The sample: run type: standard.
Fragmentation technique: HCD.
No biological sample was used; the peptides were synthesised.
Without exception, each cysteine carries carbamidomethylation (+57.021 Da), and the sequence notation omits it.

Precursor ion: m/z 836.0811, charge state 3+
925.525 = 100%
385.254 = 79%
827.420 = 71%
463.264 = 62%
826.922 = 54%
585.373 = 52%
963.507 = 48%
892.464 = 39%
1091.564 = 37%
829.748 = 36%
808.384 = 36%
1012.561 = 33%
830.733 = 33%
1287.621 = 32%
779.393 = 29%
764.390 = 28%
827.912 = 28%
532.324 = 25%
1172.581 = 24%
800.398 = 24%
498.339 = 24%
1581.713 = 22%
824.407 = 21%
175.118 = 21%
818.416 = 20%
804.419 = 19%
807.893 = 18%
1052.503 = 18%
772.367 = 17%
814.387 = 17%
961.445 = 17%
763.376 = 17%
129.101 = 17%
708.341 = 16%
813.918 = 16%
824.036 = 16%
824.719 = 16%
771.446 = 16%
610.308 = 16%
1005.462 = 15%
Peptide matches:
  RYIVCSLAQQDCSPGWSLPIR | confident, 99%
PTMs: only the fixed ones; Mass error: -1.7 ppm; Matched intensity: 62%; Backbone bonds with an ion: 14 of 20; Neutral mass: 2505.221 Da; Order taken from the database: R1-V4, C5-S6, P14-G15, P19-I20
Fragment annotation: 175.118 = y1; 385.254 = y3; 498.339 = y4; 585.373 = y5; 771.446 = y6; 925.525 = y8; 463.264 = y8 2+; 1012.561 = y9; 1172.581 = y10; 1287.621 = y11; 708.341 = y12 2+; 772.367 = y13 2+; 807.893 = y14 2+; 532.324 = b4; 779.393 = b6; 892.464 = b7; 963.507 = b8; 1091.564 = b9; 610.308 = b10 2+; 1581.713 = b13; 961.445 = b16 2+; 763.376 = y13-H2O 2+; 1052.503 = b18-H2O 2+